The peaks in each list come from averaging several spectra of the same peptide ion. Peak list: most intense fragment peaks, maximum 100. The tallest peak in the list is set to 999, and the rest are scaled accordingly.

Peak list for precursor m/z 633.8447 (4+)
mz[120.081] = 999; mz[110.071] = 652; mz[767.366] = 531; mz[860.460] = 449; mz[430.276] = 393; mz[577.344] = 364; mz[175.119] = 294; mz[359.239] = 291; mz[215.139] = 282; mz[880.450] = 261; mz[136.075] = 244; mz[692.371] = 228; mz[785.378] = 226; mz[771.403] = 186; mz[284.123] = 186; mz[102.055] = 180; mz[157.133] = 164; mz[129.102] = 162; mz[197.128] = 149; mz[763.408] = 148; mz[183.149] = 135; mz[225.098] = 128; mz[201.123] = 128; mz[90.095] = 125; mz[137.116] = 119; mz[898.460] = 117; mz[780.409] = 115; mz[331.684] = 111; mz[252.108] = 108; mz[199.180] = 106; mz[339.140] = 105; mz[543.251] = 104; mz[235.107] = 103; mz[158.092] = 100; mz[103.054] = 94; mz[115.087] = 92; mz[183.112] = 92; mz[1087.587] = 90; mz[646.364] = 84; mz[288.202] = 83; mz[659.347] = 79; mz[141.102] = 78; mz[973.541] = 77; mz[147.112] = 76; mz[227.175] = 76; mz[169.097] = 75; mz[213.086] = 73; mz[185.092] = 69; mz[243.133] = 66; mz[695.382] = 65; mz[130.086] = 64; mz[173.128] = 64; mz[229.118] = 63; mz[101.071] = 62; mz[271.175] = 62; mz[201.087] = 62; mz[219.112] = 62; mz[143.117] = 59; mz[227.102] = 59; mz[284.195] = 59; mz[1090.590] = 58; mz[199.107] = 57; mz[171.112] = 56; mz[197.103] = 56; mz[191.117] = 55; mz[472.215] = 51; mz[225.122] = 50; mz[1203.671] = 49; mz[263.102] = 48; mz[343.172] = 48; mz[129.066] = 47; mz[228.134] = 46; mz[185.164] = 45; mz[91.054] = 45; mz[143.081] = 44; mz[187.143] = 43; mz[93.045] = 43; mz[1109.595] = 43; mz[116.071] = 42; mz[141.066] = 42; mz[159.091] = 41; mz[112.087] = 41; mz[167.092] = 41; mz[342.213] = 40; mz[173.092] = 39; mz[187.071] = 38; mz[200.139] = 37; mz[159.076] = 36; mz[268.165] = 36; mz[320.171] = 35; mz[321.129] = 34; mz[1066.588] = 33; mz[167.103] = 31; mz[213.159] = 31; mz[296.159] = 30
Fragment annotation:
a1: 102.055
immonium H: 110.071
immonium R-NH3: 112.087
int AA-CO: 115.087
immonium F: 120.081
int PA-CO: 141.102
int AA: 143.081
y1-NH3: 158.092
int AD-CO: 159.076
int PA: 169.097
int AE-CO: 173.092
int LS-CO: 173.128
y1: 175.119
int LS-H2O: 183.112
int AD: 187.071
int FA-CO: 191.117
int SH-CO: 197.103
int LL-CO: 199.180
int NL-CO: 200.139
int AE: 201.087
int LS: 201.123
a2: 215.139
int FA: 219.112
int SH: 225.098
b2-H2O: 225.122
int LL: 227.175
int NL: 228.134
int DL: 229.118
int DF-CO: 235.107
b2: 243.133
int HN: 252.108
int DF: 263.102
y2-NH3: 271.175
int PAD: 284.123
y2: 288.202
b3-H2O: 296.159
int SHN-H2O: 321.129
int SHN: 339.140
y3-NH3: 342.213
int RAD: 343.172
y3: 359.239
y4: 430.276
int ERAD: 472.215
y5: 577.344
y6: 692.371
y7: 763.408
b7-H2O: 767.366
b14-H2O^2: 771.403
b14^2: 780.409
b7: 785.378
y8: 860.460
b8-H2O: 880.450
b8: 898.460
y9: 973.541
y10: 1087.587
b10-H2O: 1090.590
b11-H2O: 1203.671
Possible identities:
1) ELAERADLPLLSHNLPADFAALR - 99%
Mods: none | Chemical formula: C113H182N32O34 | Theoretical neutral mass: 2531.3496 Da | Matched intensity: 75% | Backbone bonds with an ion: 13 of 22 | Protein's organism: Escherichia coli | Order not shown by the fragments: E1-L2, A3-D7, P9-H13

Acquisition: Sample organism: Escherichia coli. The experiment used HCD for fragmentation.